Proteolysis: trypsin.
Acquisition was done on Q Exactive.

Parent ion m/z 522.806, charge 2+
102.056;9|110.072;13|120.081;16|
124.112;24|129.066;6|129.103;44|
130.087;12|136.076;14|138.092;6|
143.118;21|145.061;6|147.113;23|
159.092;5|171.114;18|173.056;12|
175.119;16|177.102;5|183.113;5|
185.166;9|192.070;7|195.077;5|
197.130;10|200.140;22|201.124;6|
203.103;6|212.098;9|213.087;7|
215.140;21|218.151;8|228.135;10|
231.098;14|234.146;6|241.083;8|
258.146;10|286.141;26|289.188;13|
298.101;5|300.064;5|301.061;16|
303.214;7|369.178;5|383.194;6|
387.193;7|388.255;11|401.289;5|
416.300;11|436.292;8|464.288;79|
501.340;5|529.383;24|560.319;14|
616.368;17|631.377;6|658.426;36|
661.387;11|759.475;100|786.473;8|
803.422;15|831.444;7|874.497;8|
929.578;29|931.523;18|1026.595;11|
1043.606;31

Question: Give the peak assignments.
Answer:
102.056  imm(E)
129.103  y(1)-H2O
130.087  y(1)-NH3
145.061  a(2)
147.113  y(1)
173.056  b(2)
258.146  a(3)
286.141  b(3)
303.214  y(2)
369.178  b(4)-H2O
416.300  y(3)
529.383  y(4)
658.426  y(5)
759.475  y(6)
929.578  y(8)

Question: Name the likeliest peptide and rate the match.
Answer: DGLTEILRK
Posterior probability: 0.99